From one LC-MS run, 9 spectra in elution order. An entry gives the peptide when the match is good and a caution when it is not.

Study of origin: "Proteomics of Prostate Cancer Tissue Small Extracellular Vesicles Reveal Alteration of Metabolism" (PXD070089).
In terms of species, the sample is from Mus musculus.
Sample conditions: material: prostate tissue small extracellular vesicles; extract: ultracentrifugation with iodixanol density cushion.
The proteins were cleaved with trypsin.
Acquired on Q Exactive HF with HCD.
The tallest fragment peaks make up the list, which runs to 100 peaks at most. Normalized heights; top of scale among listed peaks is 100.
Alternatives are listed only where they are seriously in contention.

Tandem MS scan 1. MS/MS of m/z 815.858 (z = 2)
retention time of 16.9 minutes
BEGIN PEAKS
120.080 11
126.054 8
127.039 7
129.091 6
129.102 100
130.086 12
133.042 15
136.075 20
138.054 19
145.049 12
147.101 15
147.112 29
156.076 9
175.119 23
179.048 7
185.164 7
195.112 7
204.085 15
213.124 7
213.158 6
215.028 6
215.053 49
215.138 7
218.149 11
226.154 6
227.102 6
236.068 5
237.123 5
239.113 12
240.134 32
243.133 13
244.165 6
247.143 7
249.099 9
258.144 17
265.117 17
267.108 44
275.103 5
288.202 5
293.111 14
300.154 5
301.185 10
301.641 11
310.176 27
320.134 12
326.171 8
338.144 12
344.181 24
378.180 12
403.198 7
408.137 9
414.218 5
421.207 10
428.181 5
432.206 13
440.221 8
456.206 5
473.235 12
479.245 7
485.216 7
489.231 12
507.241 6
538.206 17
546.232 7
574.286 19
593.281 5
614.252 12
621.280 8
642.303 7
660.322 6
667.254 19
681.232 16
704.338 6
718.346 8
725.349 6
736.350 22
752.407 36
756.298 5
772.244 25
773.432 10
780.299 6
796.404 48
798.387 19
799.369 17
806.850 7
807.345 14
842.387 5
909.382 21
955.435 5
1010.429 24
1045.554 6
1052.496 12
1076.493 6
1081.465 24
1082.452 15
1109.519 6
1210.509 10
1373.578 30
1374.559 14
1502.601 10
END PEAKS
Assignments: y1 +K = 147.112 | y2 +A = 218.149 | y3 +C(cam) = 378.180 | y4 +C(cam) = 538.206 | y5 +E = 667.254 | y7 +LE = 909.382 | y8 +T = 1010.429 | y9 +A = 1081.465 | y10 +E = 1210.509 | y11 +Y = 1373.578 | y12 +E = 1502.601 | b2 +KE = 258.144 | b3 +Y = 421.207 | b5 +EA = 621.280 | y1-18 = 129.102 | y1-17 = 130.086 | b2-18 = 240.134 | b3-18 = 403.198 | b6-18 = 704.338 | b9-17 = 1076.493 | p-18^2 = 806.850 | p-17^2 = 807.345 | int. TLE-18 = 326.171 | int. TLE = 344.181 | imm. C(cam) = 133.042 | imm. Y = 136.075
Suggested sequence: KEYEATLEEC(cam)C(cam)AK, confident, 99%
Cleavages seen: 11 of 12
Observed mass: 1629.701 Da

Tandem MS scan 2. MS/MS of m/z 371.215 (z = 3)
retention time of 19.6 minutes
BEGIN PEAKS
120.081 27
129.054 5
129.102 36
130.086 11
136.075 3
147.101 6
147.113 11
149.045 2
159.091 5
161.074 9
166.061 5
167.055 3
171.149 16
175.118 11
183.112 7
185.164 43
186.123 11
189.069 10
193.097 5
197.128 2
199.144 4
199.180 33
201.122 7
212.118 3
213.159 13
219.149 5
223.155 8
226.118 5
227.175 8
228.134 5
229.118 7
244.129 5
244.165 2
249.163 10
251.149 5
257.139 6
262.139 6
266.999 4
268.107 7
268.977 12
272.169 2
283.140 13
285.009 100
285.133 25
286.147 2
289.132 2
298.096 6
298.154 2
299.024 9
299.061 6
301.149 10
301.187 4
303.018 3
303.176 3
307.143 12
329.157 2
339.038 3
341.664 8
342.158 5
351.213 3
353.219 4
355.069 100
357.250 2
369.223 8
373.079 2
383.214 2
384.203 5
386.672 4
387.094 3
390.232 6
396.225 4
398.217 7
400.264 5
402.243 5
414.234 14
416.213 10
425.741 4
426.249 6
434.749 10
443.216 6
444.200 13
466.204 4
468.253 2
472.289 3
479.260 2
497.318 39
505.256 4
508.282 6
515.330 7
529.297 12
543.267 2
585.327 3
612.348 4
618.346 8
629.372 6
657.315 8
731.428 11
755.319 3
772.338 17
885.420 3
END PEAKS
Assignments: y1 +K = 147.113 | y3 +PR = 400.264 | y4 +P = 497.318 | y4^2 = 249.163 | y5 +D = 612.348 | b2 +VV = 199.144 | y1-18 = 129.102 | y1-17 = 130.086 | a2 = 171.149
Suggested sequence: VVGMLDPPRK, possible, 55%
Observed mass: 1110.623 Da

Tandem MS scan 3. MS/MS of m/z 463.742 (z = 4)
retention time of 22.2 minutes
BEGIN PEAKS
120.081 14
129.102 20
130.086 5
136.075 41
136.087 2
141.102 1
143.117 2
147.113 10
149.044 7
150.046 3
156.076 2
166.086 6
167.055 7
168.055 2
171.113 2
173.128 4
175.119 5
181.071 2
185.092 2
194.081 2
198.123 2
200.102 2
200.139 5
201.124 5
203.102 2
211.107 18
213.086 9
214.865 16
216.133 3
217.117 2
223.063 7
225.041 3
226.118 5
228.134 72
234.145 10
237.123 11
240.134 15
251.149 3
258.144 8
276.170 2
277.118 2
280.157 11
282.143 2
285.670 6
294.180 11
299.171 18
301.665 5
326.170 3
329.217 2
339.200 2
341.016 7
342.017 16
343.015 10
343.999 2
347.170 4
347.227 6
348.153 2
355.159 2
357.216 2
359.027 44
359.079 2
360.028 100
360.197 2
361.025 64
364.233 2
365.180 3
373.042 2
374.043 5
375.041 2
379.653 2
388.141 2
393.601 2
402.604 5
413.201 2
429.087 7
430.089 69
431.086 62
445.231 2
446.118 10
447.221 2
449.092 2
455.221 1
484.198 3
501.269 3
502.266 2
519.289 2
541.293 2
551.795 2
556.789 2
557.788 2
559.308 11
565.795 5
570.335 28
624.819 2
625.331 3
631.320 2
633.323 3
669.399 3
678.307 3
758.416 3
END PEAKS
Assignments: none made
Suggested sequence: unknown
Observed mass: 1850.939 Da

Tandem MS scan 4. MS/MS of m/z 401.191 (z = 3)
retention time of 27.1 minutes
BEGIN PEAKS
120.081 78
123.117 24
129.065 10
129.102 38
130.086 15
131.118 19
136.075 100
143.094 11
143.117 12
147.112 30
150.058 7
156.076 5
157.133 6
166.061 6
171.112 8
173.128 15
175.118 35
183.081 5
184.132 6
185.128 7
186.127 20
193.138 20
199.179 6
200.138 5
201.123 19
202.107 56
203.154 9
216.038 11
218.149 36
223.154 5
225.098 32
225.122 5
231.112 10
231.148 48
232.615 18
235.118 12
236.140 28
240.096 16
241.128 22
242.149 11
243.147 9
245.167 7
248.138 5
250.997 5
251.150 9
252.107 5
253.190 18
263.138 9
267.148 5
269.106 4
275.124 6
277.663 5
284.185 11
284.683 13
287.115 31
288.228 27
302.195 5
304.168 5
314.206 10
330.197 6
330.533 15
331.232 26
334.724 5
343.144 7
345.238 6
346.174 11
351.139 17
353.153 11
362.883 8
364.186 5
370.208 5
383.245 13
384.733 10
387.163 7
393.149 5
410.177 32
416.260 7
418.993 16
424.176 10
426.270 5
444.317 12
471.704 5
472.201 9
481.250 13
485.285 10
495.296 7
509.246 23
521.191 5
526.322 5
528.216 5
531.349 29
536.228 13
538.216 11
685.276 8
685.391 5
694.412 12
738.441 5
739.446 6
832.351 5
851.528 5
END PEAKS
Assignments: y1 +M = 150.058 | y2 +H = 287.115 | y3 +H = 424.176 | y4 +N = 538.216 | y5 +F = 685.276 | y5^2 = 343.144 | y6 +F = 832.351 | b2 +LQ = 242.149 | b3 +Q = 370.208 | y2-18 = 269.106 | y4-17 = 521.191 | y7-17^2 = 472.201 | y8-17^2 = 536.228 | b2-17 = 225.122 | imm. F = 120.081
Suggested sequence: LQQFFNHHM, probable, 90%
Cleavages seen: 7 of 8
Observed mass: 1200.551 Da

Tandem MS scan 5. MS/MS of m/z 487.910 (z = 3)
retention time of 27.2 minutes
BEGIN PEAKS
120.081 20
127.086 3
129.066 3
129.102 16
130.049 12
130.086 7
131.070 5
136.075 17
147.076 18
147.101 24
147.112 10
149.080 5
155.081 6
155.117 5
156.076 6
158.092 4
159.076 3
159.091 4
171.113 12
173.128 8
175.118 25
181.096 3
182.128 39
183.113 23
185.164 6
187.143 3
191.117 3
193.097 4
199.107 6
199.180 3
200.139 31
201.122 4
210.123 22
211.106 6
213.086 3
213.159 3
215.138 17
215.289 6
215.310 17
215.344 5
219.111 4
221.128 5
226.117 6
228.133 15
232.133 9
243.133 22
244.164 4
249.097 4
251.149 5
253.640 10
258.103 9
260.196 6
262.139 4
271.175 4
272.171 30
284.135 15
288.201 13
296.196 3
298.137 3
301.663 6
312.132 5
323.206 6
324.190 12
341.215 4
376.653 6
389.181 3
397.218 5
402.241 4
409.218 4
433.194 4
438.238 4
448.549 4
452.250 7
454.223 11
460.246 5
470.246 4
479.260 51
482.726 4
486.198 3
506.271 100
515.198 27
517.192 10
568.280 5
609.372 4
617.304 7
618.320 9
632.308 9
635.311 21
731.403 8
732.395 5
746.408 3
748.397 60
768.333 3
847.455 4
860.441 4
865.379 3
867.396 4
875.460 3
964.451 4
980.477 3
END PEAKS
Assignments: y1 +Q = 147.076 | y2 +H = 284.135 | y3 +L = 397.218 | y5 +LV = 609.372 | y7^2 +HE = 438.238 | y9^2 +ME = 568.280 | y11^2 +GA = 632.308 | y12^3 +P = 454.223 | b2 +TP = 199.107 | y1-18 = 129.066 | y1-17 = 130.049 | y4-17 = 479.260 | b2-18 = 181.096 | a2 = 171.113 | a3 = 228.133
Suggested sequence: TPGAMEHELVLHQ, confident, 99%
Cleavages seen: 8 of 12
Observed mass: 1460.708 Da

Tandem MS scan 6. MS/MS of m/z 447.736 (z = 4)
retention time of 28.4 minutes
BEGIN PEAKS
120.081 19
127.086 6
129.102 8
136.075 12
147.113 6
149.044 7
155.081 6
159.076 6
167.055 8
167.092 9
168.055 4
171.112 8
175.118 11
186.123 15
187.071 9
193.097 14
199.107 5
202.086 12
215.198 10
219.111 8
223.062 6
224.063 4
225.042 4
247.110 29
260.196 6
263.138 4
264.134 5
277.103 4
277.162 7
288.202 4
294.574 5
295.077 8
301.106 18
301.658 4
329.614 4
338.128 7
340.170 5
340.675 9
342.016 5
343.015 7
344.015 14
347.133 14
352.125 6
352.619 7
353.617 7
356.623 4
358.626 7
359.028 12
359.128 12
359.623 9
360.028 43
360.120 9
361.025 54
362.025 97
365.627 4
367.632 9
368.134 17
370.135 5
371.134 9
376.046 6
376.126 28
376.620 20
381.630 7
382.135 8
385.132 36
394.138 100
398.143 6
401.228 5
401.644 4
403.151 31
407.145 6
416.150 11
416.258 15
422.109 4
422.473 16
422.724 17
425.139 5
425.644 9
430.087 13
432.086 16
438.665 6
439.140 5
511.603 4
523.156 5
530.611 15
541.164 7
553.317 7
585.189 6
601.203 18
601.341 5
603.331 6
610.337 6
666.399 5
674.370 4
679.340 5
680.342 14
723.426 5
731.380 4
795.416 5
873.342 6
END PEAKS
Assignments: y1 +R = 175.118 | y2 +L = 288.202 | y3 +Q = 416.258 | y4 +H = 553.317 | y4^2 = 277.162 | y5 +L = 666.399 | y9^2 = 601.341 | y9^3 = 401.228 | y11^2 +ME = 731.380 | y12^3 +A = 511.603 | y13^2 +G = 795.416 | y13^3 = 530.611 | y14^4 +P = 422.473 | b2 +TP = 199.107 | a2 = 171.112 | y14^4+i = 422.724
Suggested sequence: TPGAMEH(cam)ELVLHQLR, unlikely, 20%; TPGAMEHE(cam)LVLHQLR, unlikely, 15%
Too few site-determining ions to place the modification firmly.
Observed mass: 1786.915 Da

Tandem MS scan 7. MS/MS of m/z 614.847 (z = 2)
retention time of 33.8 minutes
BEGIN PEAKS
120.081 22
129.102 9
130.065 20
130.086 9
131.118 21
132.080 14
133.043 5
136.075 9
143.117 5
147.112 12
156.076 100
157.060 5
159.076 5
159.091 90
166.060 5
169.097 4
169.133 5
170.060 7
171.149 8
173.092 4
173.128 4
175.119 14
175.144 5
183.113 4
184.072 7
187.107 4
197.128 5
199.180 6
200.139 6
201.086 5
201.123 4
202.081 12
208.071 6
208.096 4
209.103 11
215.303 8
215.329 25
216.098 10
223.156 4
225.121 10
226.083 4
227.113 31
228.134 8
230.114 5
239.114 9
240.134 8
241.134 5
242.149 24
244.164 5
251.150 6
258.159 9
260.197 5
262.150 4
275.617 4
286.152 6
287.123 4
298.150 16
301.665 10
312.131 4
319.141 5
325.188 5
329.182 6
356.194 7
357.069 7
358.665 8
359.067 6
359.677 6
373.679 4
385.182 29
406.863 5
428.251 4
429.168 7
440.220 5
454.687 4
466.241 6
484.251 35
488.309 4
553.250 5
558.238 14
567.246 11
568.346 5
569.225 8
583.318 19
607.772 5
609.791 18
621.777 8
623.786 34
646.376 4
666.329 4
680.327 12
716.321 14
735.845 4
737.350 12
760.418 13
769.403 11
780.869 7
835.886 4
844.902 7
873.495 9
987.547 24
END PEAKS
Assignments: y1 +K = 147.112 | y2 +L = 260.197 | y4 +DL = 488.309 | y6 +SA = 646.376 | y7 +N = 760.418 | y8 +L = 873.495 | y9 +N = 987.547 | b2 +LQ = 242.149 | b3 +N = 356.194 | b5 +LN = 583.318 | y1-18 = 129.102 | y1-17 = 130.086 | y8-18^2 = 428.251 | b2-17 = 225.121
Suggested sequence: LQNLNSADLLK, probable, 90%
Cleavages seen: 7 of 10
Observed mass: 1227.679 Da

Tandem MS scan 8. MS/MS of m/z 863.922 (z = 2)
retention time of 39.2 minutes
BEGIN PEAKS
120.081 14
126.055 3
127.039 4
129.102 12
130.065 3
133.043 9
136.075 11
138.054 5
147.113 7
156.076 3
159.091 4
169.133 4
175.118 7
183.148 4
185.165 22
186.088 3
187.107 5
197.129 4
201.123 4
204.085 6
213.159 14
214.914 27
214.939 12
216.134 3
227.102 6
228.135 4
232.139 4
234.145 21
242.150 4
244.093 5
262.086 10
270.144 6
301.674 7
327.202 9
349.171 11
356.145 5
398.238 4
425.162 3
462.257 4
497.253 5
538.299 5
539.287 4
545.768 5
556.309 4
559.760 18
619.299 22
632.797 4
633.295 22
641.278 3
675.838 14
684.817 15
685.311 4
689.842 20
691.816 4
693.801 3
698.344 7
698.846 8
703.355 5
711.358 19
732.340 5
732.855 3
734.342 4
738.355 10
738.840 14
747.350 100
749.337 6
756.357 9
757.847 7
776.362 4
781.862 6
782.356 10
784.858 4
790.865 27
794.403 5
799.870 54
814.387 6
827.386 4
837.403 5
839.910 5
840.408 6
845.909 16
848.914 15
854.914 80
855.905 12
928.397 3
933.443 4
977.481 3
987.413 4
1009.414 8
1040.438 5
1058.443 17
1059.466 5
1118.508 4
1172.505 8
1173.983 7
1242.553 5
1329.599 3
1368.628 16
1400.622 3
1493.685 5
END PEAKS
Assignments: y1 +K = 147.113 | y2 +S = 234.145 | y3 +D = 349.171 | y4 +I = 462.257 | y7 +GQF = 794.403 | y9 +PE(ca) = 1058.443 | y11 +AI = 1242.553 | y12 +S = 1329.599 | y13 +A = 1400.622 | y14^2 +N = 757.847 | y15^2 +L = 814.387 | b2 +VL = 213.159 | b3 +N = 327.202 | b4 +A = 398.238 | b6 +SA = 556.309 | b9 +IPE(ca) = 933.443 | b11 +GQ = 1118.508 | b14 +FID = 1493.685 | y1-18 = 129.102 | y2-18 = 216.134 | y9-18 = 1040.438 | y13-18^2 = 691.816 | y14-17^2 = 749.337 | b6-18 = 538.299 | b6-17 = 539.287 | a2 = 185.165 | p-18^2 = 854.914 | imm. F = 120.081
Suggested sequence: VLNASAIPEGQFIDSK plus a calcium ion in place of two protons (+37.947 Da), site not determined, probable, 90%
Observed mass: 1725.829 Da

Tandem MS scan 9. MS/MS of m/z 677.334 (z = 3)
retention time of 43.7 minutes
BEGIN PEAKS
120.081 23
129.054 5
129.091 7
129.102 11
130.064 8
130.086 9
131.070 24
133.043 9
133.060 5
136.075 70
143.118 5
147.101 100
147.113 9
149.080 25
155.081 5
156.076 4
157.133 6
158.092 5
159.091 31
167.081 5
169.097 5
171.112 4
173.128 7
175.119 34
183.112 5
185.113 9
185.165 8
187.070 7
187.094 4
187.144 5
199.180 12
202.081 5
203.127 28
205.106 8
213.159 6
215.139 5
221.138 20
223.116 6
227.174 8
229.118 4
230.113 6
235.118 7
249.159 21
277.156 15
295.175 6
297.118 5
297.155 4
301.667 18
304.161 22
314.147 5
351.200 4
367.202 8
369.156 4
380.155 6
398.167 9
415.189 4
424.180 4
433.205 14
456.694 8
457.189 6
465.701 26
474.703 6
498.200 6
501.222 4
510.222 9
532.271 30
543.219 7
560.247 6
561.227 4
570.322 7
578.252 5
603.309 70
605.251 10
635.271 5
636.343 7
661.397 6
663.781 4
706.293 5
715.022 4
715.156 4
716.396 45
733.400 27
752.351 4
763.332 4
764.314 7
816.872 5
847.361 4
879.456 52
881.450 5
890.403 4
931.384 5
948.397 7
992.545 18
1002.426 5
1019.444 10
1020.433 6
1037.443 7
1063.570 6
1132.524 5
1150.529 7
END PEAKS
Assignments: y1 +R = 175.119 | y2 +E = 304.161 | y3 +E = 433.205 | y4 +V = 532.271 | y5 +A = 603.309 | y6 +I = 716.396 | y7 +Y = 879.456 | y8 +I = 992.545 | y9 +A = 1063.570 | b3 +QGQ = 314.147 | b4 +T = 415.189 | b5 +Y = 578.252 | b6 +G = 635.271 | b7 +E = 764.314 | b10 +TTA = 1037.443 | b11 +I = 1150.529 | b3-17 = 297.118 | b4-17 = 398.167 | b5-18 = 560.247 | b5-17 = 561.227 | b8-18 = 847.361 | b9-18 = 948.397 | b10-18 = 1019.444 | b10-17 = 1020.433 | b11-18 = 1132.524 | a2 = 158.092 | imm. Y = 136.075
Suggested sequence: QGQTYGETTAIYIAVEER at M+1, confident, 99%
Cleavages seen: 14 of 17
Observed mass: 2028.980 Da (M+1 peak)